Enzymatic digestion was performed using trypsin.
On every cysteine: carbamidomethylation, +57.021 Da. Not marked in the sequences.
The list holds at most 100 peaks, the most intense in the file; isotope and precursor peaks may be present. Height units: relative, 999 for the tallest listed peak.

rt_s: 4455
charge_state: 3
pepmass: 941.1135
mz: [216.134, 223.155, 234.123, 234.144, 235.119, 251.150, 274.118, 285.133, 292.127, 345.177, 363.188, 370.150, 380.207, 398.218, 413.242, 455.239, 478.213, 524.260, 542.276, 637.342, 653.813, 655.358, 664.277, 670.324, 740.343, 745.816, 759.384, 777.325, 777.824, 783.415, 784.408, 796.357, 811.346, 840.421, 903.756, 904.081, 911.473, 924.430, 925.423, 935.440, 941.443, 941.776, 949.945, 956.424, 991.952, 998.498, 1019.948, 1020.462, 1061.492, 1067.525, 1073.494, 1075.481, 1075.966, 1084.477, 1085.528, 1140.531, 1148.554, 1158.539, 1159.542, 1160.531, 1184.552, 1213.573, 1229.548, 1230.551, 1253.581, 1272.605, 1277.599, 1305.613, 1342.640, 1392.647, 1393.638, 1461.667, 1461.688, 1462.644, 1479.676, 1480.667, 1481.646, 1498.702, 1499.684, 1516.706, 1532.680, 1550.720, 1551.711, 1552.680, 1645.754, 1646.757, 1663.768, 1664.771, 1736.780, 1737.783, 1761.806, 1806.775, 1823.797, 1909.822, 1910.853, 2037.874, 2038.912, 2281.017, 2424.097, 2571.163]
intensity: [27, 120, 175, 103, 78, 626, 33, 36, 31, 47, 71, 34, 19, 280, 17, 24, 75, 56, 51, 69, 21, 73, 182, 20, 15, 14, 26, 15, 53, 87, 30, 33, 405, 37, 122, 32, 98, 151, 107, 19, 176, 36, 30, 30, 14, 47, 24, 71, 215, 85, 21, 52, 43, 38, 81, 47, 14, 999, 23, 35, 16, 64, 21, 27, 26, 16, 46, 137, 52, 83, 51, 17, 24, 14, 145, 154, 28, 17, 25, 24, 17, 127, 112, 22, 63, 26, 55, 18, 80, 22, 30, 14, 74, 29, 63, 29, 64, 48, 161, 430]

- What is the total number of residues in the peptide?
  Peptide length = 26 residues.

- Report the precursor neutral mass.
  A neutral mass of 2820.319 Da follows from (m/z − 1.00728) × 3.

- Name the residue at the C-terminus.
  K (lysine).

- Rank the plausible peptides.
  IHFGSIQGASSWASSFPHIFGEDESK, 0.99

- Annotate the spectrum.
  {"216.134": "y2-18", "223.155": "a2", "234.144": "y2", "235.119": "int. PH", "251.150": "b2", "274.118": "int. SW", "285.133": "int. HF", "292.127": "int. FGS", "345.177": "y3-18", "363.188": "y3", "380.207": "b3-18", "398.218": "b3", "455.239": "b4", "478.213": "y4", "524.260": "b5-18", "542.276": "b5", "637.342": "b6-18", "655.358": "b6", "664.277": "y6", "740.343": "y13^2", "783.415": "b7", "811.346": "y7", "840.421": "b8", "911.473": "b9", "924.430": "y8", "935.440": "parent-17^3", "998.498": "b10", "1019.948": "y19^2", "1061.492": "y9", "1067.525": "b11-18", "1075.481": "y20-17^2", "1085.528": "b11", "1140.531": "y21^2", "1158.539": "y10", "1159.542": "y10 isotope", "1253.581": "b12-18", "1277.599": "y24-17^2", "1305.613": "y11", "1342.640": "b13", "1392.647": "y12", "1461.667": "y13-18", "1462.644": "y13-17", "1479.676": "y13", "1498.702": "b15-18", "1499.684": "b15-17", "1516.706": "b15", "1532.680": "y14-18", "1550.720": "y14", "1551.711": "y14 isotope", "1645.754": "b16-18", "1646.757": "b16-18 isotope", "1663.768": "b16", "1664.771": "b16 isotope", "1736.780": "y15", "1737.783": "y15 isotope", "1806.775": "y16-17", "1823.797": "y16", "1910.853": "y17", "2038.912": "y19", "2424.097": "y23", "2571.163": "y24"}

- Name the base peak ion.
  The peak at m/z 1158.539 is y10: the last 10 residues (PHIFGEDESK), charge 1+.

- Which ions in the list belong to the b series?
  b2, b3, b4, b5, b6, b7, b8, b9, b10, b11, b13, b15 and b16.

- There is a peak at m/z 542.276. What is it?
  m/z 542.276: b5, the first 5 residues (IHFGS), charge 1+.